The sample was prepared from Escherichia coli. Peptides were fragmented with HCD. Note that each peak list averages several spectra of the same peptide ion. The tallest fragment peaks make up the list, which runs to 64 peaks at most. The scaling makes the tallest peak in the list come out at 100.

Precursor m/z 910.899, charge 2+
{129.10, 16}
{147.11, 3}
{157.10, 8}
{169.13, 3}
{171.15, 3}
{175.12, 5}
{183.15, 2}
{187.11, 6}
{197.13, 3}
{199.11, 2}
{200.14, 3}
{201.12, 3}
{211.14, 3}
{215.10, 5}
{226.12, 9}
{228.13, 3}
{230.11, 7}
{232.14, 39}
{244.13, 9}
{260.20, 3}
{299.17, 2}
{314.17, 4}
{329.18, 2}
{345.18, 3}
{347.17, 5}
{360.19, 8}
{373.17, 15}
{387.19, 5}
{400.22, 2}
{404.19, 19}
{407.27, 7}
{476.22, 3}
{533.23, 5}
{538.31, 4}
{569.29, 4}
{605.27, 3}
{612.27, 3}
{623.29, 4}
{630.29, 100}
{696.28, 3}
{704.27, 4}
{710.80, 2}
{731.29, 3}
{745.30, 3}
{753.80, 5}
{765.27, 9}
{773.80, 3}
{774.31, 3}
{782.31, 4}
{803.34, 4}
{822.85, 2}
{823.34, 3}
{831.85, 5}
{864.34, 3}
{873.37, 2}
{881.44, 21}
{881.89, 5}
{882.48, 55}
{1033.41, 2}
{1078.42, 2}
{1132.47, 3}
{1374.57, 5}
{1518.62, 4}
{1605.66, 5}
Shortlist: {"GVSGSCNIDVVC(+57.02)PEGDGR": "90%"}
Monoisotopic mass: 1819.7829 Da
Order not fixed by the main ion series: G1-V2, G4-C12
Fragment matches: a(2)+ = 129.10; b(2)+ = 157.10; y(1)+ = 175.12; internal VS = 187.11; internal NI-CO = 200.14; internal DV = 215.10; b(3)-H2O+ = 226.12; internal NI = 228.13; y(2)+ = 232.14; b(3)+ = 244.13; internal DVV = 314.17; y(3)+ = 347.17; y(4)+ = 404.19; y(5)+ = 533.23; y(6)-H2O+ = 612.27; y(6)+ = 630.29